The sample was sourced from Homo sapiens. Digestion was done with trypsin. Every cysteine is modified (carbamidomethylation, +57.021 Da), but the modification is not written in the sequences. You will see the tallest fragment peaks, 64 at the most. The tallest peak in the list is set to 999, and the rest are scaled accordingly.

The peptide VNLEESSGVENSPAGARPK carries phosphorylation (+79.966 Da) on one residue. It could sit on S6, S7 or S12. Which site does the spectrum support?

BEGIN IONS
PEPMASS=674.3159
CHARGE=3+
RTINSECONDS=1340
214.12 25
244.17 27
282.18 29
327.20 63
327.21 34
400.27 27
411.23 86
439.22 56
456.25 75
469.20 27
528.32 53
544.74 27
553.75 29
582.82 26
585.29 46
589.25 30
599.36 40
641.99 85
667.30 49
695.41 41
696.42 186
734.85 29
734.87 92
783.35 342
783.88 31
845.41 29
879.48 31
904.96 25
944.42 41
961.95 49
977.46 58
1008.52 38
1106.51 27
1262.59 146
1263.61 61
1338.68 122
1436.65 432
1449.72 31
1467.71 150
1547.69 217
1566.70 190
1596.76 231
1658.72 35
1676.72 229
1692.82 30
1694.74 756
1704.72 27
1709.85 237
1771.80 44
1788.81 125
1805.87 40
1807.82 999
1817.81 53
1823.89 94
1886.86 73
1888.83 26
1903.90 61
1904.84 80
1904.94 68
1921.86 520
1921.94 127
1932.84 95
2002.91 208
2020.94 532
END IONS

Compatible with y10(2+) at 553.75, y9 at 977.46 and y12 at 1262.59: S12. Not compatible: S7. Evidence: y10(2+) at 553.75, y9 at 977.46 and y12 at 1262.59. Fits S12. Does not fit S6. VNLEESSGVENS[Phospho]PAGARPK, with S12 as the site.

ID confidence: 0.99
Explained peaks: b2 at 214.12, y2 at 244.17, b3 at 327.20, y3 at 400.27, b4-NH3 at 439.22, b4 at 456.25, y5 at 528.32, y10-H2O(2+) at 544.74, y10(2+) at 553.75, y12-H3PO4(2+) at 582.82, b5 at 585.29, y6 at 599.36, y7 at 696.42, y15(2+) at 783.35, y8-H2O at 845.41, y9-H3PO4 at 879.48, y9 at 977.46, y10-H3PO4 at 1008.52, y10 at 1106.51, y12 at 1262.59, y14-H3PO4 at 1338.68, y14 at 1436.65, y15-H3PO4 at 1467.71, y15-H2O at 1547.69, y16-H3PO4 at 1596.76, y16-H2O at 1676.72, y16 at 1694.74, y17-H3PO4 at 1709.85, y17 at 1807.82, y18-H3PO4 at 1823.89, y18-NH3 at 1904.84, y18 at 1921.86, prec at 2020.94